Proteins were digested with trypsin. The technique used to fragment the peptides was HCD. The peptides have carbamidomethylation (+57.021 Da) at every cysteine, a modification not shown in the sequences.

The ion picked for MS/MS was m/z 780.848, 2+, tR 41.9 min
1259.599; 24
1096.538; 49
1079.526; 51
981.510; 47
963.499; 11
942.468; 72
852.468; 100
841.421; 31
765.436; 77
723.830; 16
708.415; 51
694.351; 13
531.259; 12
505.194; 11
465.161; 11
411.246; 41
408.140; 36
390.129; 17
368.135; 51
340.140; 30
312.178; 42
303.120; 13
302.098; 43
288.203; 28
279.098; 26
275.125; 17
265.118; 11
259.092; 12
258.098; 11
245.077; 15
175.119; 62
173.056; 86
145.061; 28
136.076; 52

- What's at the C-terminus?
  Residue: arginine (R).

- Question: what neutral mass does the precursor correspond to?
  With 1.00728 as the proton mass, (m/z − 1.00728) × 2 = 1559.681 Da.

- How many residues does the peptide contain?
  It contains 13 residues.

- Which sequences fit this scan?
  (+43.01)-Q(+0.98)EYDESGPSIVHR (firm)

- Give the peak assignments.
  136.076 [imm Y]; 145.061 [a1+]; 173.056 [b1+]; 175.119 [y1+]; 245.077 [DE internal]; 279.098 [YD internal]; 302.098 [b2+]; 312.178 [y2+]; 390.129 [EYD-H2O internal]; 408.140 [EYD internal]; 411.246 [y3+]; 465.161 [b3+]; 708.415 [y6+]; 765.436 [y7+]; 852.468 [y8+]; 963.499 [y9-H2O+]; 981.510 [y9+]; 1096.538 [y10+]; 1259.599 [y11+]

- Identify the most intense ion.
  The annotation at m/z 852.468 is y8+, which stands for the last 8 residues (SGPSIVHR), charge 1+.

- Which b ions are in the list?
  b1, b2 and b3.